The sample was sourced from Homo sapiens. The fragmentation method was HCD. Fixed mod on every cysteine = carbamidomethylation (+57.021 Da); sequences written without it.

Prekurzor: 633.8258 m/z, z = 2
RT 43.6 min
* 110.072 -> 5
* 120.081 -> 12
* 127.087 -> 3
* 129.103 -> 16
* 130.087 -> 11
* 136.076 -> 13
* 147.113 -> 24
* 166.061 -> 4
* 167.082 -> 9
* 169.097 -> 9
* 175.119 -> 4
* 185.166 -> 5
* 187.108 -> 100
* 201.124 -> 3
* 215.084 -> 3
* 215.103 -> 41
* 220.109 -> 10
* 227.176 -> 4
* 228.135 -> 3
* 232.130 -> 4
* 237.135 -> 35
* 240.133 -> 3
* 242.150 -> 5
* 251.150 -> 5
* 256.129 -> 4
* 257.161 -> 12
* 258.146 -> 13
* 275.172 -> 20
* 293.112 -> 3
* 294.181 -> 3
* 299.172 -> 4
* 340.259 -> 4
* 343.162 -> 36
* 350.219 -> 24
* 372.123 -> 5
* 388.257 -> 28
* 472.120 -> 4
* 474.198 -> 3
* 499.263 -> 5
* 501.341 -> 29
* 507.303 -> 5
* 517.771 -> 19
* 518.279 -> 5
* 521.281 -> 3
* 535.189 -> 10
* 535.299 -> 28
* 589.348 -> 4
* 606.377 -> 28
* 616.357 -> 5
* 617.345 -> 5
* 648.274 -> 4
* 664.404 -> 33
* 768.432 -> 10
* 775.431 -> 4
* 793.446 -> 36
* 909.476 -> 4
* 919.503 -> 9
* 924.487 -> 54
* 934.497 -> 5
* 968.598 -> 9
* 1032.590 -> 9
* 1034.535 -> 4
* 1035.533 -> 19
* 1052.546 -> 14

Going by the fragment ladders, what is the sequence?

For the precursor at m/z 633.8258 in charge state 2+, the neutral mass is 1265.637 Da.

Starting from water plus a proton (19.018), the y series reads from the C-terminus:
y1 147.113: +128.095 = K
y2 275.172: +128.059 = Q
y3 388.257: +113.085 = L/I
y4 501.341: +113.084 = L/I
y5 664.404: +163.063 = Y
y6 793.446: +129.042 = E
y7 924.487: +131.041 = M
y8 1052.546: +128.059 = Q
The gap from the last y ion to the whole peptide (MH+) is 214.10, which corresponds to a gap, perhaps D + V

In the b series, reading runs from the N-terminus and begins at a proton (1.007):
b2 215.103: +214.096 = a gap, perhaps D + V
b3 343.162: +128.059 = Q
b4 474.198: +131.036 = M

Sequence with mass gaps: (214.096 Da)QMEYLLQK. Read L as L or I.

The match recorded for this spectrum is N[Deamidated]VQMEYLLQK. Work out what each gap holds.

214.096 = N[Deamidated]V (calculated 214.095)
Total: 1265.633 Da calculated, 1265.637 Da from the precursor.

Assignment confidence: 0.99
Assignments:
* 129.103 = y1-18
* 130.087 = y1-17
* 136.076 = Y immonium
* 147.113 = y1
* 187.108 = a2
* 215.103 = b2
* 227.176 = int LL
* 228.135 = int VQ
* 242.150 = int LQ
* 257.161 = y2-18
* 258.146 = y2-17
* 275.172 = y2
* 293.112 = int EY
* 343.162 = b3
* 388.257 = y3
* 474.198 = b4
* 501.341 = y4
* 517.771 = y8-18^2
* 664.404 = y5
* 775.431 = y6-18
* 793.446 = y6
* 924.487 = y7
* 1034.535 = y8-18
* 1052.546 = y8